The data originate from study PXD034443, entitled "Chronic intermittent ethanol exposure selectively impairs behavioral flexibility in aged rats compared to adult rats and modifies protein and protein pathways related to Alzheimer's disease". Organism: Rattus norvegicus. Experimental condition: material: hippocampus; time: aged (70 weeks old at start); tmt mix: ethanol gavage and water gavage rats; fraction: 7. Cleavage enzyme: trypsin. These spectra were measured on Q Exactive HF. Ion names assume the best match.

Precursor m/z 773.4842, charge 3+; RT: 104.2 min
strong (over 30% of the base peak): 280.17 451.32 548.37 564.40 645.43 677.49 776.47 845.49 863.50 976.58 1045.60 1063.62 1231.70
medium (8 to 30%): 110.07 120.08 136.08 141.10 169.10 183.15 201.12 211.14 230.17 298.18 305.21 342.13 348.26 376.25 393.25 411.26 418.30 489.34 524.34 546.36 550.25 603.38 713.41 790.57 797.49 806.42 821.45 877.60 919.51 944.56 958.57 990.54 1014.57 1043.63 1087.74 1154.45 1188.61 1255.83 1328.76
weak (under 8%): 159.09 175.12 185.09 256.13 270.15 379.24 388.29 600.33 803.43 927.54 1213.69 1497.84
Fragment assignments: 451.32 [y1] | 564.40 [y2] | 1063.62 [b7] | 677.49 [y3] | 1231.70 [b9] | 863.50 [b5] | 645.43 [b3] | 776.47 [b4] | 1045.60 [b7-H2O] | 845.49 [b5-H2O] | 976.58 [b6] | 280.17 [internal-LSP-H2O] | 1087.74 [y7] | 546.36 [b2] | 877.60 [y5] | 958.57 [b6-H2O] | 183.15 [internal-PL-CO] | 298.18 [internal-LSP] | 418.30 [b1] | 790.57 [y4] | 211.14 [internal-PL] | 169.10 [internal-PA] | 305.21 [whole tag] | 524.34 [internal-PLSLL] | 411.26 [internal-PLSL] | 201.12 [internal-SL] | 141.10 [internal-PA-CO] | 1255.83 [y9] | 1328.76 [b10] | 379.24 [internal-PAPL] | 256.13 [internal-SPA] | 185.09 [internal-SP] | 1213.69 [b9-H2O]
ID: [TMTpro]-LQVMSLSPAPLSLLIK[TMTpro]
Probability correct: 0.99
Modifications: a TMTpro tag on the N-terminus and a TMTpro tag on K16
Formula: C95[13C]14H190N20[15N]4O27S
Theoretical neutral mass: 2317.4304 Da
Precursor mass error: +0.2 ppm
Bonds covered: 14 of 15
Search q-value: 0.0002
Source protein: Unc-80 homolog, NALCN channel complex subunit (Unc80, D3ZXX3)
Location: 1637-1652
Observed mass: 2317.431 Da
Residues whose order the peaks leave open: P8-A9